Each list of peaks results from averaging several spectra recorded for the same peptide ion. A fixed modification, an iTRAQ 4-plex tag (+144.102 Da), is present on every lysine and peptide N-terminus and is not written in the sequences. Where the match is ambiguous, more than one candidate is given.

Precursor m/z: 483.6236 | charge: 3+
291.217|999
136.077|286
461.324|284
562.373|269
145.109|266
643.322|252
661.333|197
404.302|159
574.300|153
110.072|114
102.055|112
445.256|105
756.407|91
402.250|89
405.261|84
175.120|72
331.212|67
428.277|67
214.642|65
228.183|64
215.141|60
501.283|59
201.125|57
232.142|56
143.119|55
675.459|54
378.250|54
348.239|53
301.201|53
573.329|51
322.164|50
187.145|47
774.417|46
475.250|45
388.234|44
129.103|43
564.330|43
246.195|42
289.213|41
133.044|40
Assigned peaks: {"imm E": 102.055, "cleaved tag": 145.109, "internal IT-CO": 187.145, "internal SI": 201.125, "internal IT": 215.141, "b1": 232.142, "y1": 291.217, "b2": 331.212, "y2": 404.302, "b3": 445.256, "y3": 461.324, "y4": 562.373, "b4": 574.300, "b5-H2O": 643.322, "b5": 661.333, "y5": 675.459, "b6-H2O": 756.407, "b6": 774.417}
Candidate: SVNESIITGIK
Probability correct: 0.99
Modifications: only the fixed ones | Molecular formula: C58[13C]6H113N15[15N]2O20 | Calculated monoisotopic mass: 1447.8490 Da

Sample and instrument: Species sampled: Plasmodium falciparum. Fragmentation | HCD.